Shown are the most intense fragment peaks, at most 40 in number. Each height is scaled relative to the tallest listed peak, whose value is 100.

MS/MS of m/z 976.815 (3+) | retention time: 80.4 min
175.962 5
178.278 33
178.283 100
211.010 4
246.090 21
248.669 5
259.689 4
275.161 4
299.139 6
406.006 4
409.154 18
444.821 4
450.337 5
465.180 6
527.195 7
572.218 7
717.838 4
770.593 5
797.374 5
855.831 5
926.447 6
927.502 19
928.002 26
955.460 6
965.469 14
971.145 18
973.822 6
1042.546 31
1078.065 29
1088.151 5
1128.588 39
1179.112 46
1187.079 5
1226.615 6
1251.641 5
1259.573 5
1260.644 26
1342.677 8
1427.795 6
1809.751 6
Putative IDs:
- MNYYTTAETPLGELIIAEEEDRITR, fairly high
PTMs: none
Molecular formula: C127H202N32O45S
Backbone bonds with an ion: 7 of 24
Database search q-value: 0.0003
Protein: Methylated-DNA--protein-cysteine methyltransferase, constitutive (ogt, P11742)
Taxon: Bacillus subtilis
Precursor neutral mass: 2927.423 Da
Residues whose order the peaks leave open: M1-N2, E8-T9, P10-R25
Labelled peaks: 927.502 -> y16 2+ | 1042.546 -> y18 2+ | 1078.065 -> y19 2+ | 1128.588 -> y20 2+ | 1179.112 -> y21 2+ | 1260.644 -> y22 2+ | 246.090 -> b2 | 409.154 -> b3 | 572.218 -> b4 | 1251.641 -> y22-H2O 2+ | 971.145 -> prec-NH3 3+ | 928.002 -> y16 2+ iso1

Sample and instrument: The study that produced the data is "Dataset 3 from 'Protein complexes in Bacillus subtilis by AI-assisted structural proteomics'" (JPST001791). Sample source (organism): Bacillus subtilis subsp. subtilis str. 168. The sample: strain: 168; material: cells, soluble proteome; treatment: in-cell crosslinking with DSSO; extract: crosslinked peptides enriched by cation exchange and size exclusion chromatography. The proteins were cleaved with trypsin. Data were collected on Orbitrap Fusion Lumos.